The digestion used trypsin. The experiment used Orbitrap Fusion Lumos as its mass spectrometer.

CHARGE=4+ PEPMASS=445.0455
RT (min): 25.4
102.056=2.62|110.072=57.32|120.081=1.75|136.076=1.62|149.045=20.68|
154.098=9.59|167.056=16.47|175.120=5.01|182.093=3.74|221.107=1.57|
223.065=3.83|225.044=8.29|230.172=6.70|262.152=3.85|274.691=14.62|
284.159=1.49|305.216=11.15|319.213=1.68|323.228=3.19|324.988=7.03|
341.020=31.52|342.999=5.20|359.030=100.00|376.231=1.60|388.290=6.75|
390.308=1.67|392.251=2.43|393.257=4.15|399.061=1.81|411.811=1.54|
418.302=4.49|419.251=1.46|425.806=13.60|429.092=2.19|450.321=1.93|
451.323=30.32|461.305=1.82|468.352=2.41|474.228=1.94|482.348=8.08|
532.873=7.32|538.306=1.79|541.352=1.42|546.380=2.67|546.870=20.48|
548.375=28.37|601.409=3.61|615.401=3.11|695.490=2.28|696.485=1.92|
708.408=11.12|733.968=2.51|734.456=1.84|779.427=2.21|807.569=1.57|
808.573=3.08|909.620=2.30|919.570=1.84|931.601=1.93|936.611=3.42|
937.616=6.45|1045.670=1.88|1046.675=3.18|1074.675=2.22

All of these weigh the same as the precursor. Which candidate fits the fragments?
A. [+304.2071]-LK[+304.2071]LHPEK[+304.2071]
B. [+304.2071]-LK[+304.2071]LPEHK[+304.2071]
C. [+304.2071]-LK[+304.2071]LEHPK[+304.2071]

Final answer: C, [+304.2071]-LK[+304.2071]LEHPK[+304.2071]. Matches among the b and y ions: 4 for A, 4 for B and 8 for C.

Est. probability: 0.99
Annotated peaks: 110.07 [immonium H], 451.32 [y1], 548.38 [y2], 546.87 [b4++], 274.69 [y2++], 425.81 [b2++], 305.22 [tag ion], 482.35 [b3++], 418.30 [b1], 615.40 [b5++], 102.06 [immonium E], 390.31 [a1]